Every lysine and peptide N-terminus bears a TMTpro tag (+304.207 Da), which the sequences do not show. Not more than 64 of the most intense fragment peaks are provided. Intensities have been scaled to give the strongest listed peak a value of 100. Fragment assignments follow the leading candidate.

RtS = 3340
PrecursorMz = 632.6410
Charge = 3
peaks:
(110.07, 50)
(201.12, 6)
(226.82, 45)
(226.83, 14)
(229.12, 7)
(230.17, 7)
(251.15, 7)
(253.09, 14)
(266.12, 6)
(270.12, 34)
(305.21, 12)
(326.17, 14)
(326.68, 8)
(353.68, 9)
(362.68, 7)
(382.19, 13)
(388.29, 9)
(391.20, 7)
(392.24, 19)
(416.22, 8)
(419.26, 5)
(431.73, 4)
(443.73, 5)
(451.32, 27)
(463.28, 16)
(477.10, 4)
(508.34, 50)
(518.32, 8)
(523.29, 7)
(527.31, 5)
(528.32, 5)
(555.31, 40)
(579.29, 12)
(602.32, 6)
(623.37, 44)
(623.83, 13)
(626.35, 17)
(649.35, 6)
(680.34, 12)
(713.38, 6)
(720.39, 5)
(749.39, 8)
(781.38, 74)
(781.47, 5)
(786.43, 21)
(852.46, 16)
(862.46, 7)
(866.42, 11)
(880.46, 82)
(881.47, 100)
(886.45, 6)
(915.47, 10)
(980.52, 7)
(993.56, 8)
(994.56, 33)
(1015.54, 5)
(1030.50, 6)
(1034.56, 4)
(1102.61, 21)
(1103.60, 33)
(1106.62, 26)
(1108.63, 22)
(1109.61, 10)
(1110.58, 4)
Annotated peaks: y4 = 416.22, y5 +Y = 579.29, y6 +T = 680.34, y7 +W = 866.42, b1 +S = 392.24, b2 +A = 463.28, b3 +Y = 626.35, b4 +S = 713.38, b7 +STE = 1030.50, whole tag = 305.21
Peptide candidates:
- SAYSSTEWTYGSPR: 90%
Theoretical neutral mass: 1894.9022 Da
Precursor mass error: -0.5 ppm
Explained intensity: 11%
Bonds covered: 8 of 13
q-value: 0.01
Stretches of unproven order: S5-E7, G11-R14

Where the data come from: Protease for the digest: trypsin. The spectra were recorded on Orbitrap Fusion Lumos.